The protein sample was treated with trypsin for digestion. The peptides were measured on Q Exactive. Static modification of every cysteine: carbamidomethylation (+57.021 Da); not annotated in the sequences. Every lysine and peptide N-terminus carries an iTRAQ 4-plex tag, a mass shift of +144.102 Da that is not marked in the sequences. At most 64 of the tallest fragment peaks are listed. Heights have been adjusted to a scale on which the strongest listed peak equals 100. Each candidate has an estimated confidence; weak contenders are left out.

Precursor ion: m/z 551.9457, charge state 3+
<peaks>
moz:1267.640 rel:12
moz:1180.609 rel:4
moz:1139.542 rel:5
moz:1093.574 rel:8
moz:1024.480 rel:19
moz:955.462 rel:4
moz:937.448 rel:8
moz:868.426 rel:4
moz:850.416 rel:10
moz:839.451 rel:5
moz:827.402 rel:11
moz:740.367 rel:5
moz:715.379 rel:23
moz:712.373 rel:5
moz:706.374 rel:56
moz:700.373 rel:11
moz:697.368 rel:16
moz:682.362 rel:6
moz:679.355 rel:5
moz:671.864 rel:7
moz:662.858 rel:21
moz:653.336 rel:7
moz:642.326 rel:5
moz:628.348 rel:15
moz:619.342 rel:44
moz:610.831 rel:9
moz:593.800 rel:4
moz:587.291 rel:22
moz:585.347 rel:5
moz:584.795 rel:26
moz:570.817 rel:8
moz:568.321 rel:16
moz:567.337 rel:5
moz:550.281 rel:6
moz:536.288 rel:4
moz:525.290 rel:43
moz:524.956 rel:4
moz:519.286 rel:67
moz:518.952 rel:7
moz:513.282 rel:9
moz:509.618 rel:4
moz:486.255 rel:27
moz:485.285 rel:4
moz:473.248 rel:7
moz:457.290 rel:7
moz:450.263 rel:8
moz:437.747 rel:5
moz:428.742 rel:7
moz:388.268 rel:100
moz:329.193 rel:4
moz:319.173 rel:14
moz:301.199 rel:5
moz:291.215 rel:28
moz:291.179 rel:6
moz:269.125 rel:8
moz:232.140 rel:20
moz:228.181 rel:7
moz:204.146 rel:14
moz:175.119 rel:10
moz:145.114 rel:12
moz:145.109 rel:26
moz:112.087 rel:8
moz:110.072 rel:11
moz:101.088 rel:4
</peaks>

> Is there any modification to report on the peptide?
Yes, the peptide bears phosphorylation on S10.

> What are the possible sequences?
SSPGNLRDQS[Phospho]PK
Reliability: very high

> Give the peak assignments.
112.087 R-NH3 immonium
145.109 whole tag
204.146 a1
232.140 b1
269.125 int. PGN
291.179 a2
291.215 y1
319.173 b2
388.268 y2
428.742 b7^2
457.290 y3-H3PO4
473.248 b4
485.285 y7-H3PO4^2
486.255 b8^2
513.282 int. LRDQ
519.286 precursor-H3PO4^3
550.281 b9^2
570.817 y9-H3PO4^2
584.795 b10-H3PO4^2
585.347 y4-H3PO4
587.291 b5
619.342 y10-H3PO4^2
653.336 int. PGNLRD
662.858 y11-H3PO4^2
682.362 b6-H2O
700.373 b6
839.451 b7-NH3